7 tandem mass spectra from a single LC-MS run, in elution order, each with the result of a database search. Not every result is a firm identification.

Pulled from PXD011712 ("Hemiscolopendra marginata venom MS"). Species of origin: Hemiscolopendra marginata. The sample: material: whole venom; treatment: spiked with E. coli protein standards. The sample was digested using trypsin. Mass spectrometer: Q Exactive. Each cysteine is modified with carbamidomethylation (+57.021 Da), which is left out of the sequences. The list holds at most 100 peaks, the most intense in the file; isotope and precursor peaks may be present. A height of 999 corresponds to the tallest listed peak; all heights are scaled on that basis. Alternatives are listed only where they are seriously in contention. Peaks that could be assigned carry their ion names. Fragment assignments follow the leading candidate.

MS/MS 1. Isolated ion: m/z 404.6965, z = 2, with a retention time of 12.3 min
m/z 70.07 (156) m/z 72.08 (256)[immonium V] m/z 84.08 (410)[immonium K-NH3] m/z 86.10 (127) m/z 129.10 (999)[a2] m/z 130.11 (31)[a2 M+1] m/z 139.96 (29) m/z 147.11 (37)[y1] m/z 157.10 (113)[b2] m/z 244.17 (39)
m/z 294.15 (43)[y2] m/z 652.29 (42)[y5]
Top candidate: GVDDKM(+15.99)K
Estimated probability: 98%
Next best: none in contention

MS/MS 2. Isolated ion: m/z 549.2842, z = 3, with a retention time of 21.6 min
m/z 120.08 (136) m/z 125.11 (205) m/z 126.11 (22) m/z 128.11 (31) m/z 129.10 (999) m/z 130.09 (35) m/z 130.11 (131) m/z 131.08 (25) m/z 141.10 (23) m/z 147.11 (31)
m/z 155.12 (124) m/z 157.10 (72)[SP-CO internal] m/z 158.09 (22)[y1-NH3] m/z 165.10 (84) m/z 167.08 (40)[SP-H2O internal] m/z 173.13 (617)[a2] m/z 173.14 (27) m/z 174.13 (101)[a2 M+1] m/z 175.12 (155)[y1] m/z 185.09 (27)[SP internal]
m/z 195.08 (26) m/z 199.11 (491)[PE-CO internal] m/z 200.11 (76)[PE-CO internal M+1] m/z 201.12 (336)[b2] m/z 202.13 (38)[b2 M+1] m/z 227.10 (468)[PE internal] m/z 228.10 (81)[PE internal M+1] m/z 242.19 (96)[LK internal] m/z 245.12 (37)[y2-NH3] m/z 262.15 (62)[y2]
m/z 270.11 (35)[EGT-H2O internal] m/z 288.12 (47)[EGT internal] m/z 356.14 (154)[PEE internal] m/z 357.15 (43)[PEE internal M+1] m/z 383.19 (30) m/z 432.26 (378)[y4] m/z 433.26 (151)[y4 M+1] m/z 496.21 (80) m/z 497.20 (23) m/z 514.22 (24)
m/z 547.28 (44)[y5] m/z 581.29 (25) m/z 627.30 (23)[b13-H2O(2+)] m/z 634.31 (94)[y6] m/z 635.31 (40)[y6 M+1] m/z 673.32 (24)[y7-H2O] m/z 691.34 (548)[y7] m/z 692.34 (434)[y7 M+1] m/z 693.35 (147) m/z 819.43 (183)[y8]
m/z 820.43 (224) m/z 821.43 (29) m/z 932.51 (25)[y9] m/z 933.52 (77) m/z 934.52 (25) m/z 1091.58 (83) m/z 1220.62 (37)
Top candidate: LSPEEGTLKGSDGISR
Estimated probability: 99%
Next best: none in contention

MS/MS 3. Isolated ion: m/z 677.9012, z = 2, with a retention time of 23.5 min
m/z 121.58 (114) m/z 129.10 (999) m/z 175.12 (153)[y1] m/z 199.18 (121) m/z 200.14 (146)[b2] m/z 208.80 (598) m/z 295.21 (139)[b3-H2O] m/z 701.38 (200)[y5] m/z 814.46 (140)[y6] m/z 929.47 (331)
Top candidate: AKLLDLHNKFR
Estimated probability: 45%
Next best: AKILDIHNKFR, probability 45%
Leucine and isoleucine cannot be told apart here.

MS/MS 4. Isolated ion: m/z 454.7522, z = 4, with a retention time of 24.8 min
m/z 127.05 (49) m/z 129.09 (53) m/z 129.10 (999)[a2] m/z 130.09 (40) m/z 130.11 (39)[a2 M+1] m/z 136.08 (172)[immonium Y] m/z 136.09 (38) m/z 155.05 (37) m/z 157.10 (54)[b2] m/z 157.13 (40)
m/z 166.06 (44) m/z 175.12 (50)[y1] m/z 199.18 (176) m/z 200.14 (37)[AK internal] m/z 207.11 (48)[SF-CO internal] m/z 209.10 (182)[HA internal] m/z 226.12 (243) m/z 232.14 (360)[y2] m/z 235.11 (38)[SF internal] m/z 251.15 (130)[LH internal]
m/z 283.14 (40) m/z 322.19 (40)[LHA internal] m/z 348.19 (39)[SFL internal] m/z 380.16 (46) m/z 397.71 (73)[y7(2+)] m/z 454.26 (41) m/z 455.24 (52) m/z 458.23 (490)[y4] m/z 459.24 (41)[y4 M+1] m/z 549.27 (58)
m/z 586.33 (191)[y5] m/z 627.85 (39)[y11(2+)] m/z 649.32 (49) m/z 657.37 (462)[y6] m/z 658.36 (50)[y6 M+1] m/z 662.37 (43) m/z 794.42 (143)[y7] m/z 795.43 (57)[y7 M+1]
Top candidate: VGNKYSFLLHAKPEGR
Estimated probability: 99%
Next best: none in contention

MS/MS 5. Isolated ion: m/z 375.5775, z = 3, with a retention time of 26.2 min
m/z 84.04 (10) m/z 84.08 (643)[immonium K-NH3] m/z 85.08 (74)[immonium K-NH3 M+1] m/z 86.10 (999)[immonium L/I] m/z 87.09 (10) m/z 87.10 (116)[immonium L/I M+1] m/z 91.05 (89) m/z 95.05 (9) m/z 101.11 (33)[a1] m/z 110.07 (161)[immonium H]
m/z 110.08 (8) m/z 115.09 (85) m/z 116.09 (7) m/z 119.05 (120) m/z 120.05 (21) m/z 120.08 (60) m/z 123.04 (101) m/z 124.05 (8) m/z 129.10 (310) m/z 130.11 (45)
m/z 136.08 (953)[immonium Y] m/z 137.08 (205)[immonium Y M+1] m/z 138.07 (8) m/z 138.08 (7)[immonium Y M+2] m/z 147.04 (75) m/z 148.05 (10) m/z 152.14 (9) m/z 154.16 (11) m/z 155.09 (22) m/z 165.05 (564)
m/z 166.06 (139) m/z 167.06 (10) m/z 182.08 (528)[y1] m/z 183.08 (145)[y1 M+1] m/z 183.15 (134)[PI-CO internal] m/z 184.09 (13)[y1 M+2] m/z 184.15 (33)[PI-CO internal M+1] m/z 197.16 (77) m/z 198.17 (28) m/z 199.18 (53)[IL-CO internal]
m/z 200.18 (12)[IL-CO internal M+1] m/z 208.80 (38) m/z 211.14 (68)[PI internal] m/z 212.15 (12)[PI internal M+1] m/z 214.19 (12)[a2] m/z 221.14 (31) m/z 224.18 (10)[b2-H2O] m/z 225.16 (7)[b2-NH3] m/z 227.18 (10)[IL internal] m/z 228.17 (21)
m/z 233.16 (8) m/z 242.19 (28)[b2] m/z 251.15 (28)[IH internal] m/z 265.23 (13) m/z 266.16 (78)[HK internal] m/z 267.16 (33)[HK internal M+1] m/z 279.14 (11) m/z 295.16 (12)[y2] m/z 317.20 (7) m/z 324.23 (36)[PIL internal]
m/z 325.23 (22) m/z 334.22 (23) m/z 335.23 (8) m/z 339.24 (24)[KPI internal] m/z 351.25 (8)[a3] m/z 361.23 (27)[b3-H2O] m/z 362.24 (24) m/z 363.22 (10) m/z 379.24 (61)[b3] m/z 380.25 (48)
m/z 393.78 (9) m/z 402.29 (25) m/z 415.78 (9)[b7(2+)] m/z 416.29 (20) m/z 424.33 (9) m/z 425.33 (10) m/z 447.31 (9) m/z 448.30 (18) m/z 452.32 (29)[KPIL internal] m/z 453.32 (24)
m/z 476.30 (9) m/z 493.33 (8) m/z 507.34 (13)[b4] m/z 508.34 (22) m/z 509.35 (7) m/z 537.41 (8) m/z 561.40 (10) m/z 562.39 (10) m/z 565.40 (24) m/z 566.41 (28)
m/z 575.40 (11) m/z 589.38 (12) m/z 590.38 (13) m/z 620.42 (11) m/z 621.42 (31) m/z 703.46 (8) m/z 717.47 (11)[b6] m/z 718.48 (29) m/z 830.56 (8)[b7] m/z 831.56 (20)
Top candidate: KIHKPILLY
Estimated probability: 99%
Next best: none in contention

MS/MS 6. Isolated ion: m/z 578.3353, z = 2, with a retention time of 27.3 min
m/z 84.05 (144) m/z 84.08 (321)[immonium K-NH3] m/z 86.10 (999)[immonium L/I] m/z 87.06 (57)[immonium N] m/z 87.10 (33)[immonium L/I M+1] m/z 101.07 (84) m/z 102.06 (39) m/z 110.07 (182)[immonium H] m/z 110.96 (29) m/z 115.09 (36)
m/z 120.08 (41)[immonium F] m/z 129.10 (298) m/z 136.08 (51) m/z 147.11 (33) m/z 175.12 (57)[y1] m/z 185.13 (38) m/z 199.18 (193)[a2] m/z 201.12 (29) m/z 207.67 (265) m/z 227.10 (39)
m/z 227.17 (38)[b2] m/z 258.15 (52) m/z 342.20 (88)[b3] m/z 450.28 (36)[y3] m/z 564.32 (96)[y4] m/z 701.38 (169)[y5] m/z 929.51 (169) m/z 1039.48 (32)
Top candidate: LLDLHNKFR
Estimated probability: 50%
Next best: ILDIHNKFR, probability 50%
Leucine and isoleucine cannot be told apart here.

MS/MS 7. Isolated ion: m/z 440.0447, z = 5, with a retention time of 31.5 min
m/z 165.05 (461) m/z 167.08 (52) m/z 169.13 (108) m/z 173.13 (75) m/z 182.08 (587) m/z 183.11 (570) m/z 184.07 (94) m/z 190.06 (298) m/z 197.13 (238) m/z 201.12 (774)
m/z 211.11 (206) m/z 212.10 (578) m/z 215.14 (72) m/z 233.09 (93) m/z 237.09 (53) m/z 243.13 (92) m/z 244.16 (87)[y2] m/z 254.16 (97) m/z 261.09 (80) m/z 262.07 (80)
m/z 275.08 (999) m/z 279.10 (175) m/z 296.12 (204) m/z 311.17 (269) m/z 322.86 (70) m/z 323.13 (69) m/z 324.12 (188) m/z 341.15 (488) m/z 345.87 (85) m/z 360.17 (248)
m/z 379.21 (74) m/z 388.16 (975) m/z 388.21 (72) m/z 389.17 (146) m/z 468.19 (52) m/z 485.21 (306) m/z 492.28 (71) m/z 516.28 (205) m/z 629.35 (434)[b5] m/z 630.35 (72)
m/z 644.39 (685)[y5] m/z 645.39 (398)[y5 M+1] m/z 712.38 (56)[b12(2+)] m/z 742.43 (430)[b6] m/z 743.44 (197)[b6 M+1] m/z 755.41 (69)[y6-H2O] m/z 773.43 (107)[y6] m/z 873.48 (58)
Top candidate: LHHQLIPNEIEVEPRFPK
Estimated probability: 90%
Next best: none in contention